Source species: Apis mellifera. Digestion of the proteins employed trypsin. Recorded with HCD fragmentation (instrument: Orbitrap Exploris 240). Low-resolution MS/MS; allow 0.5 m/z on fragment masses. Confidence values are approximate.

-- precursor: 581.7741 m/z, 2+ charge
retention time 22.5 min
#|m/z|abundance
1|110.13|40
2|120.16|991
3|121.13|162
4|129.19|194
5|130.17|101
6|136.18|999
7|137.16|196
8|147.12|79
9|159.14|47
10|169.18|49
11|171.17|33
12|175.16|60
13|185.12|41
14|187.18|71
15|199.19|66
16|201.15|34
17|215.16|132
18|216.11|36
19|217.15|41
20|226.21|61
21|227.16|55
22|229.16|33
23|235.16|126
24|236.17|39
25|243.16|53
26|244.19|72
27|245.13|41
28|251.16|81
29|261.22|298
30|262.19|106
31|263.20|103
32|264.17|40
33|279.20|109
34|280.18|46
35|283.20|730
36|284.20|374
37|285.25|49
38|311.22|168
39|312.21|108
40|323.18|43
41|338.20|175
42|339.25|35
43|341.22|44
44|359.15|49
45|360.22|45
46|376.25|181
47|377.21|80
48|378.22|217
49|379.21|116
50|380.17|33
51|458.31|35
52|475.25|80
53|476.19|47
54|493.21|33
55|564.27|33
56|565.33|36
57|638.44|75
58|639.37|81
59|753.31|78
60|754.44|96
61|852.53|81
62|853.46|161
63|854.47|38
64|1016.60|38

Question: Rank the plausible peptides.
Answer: FYVDYVDNK 99%

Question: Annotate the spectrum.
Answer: 129.19 y1-H2O, 136.18 imm(Y), 147.12 y1, 243.16 y2-H2O, 244.19 y2-NH3, 261.22 y2, 283.20 a2, 311.22 b2, 359.15 y3-NH3, 376.25 y3, 458.31 y4-NH3, 475.25 y4, 638.44 y5, 753.31 y6, 852.53 y7, 1016.60 b8

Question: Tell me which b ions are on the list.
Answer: b2 and b8.

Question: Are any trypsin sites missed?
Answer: Missed sites: 0.

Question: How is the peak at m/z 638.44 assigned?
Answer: That's y5 at m/z 638.44, in other words the last 5 residues (YVDNK), charge 1+.

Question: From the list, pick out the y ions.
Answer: y1, y2, y3, y4, y5, y6 and y7.